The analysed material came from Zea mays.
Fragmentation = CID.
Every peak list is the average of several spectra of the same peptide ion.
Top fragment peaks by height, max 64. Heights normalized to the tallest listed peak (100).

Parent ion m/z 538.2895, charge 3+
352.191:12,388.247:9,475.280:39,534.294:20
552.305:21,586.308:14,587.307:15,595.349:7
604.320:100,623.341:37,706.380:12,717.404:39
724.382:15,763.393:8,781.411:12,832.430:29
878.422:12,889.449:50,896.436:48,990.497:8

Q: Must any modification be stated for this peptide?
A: No modification to report.

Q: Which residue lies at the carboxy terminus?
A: Lysine (K).

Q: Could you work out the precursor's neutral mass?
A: From (m/z − 1.00728) × 3 we get 1611.847 Da.

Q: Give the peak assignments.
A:
y3: 388.247
y4: 475.280
y5: 604.320
y6: 717.404
y7: 832.430
y8: 889.449
y9: 990.497
b3: 352.191
b5: 552.305
b6: 623.341
b7: 724.382
b8: 781.411
b9: 896.436
y5-H2O: 586.308
b5-H2O: 534.294
b7-H2O: 706.380
b8-H2O: 763.393
b9-H2O: 878.422
a6: 595.349

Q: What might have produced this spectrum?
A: IHTLSATGDIESIQK
Confidence: 0.99

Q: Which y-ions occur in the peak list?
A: y3, y4, y5, y6, y7, y8 and y9.

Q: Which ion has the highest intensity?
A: The signal at m/z 604.320 corresponds to y5, namely the last 5 residues (ESIQK), charge 1+.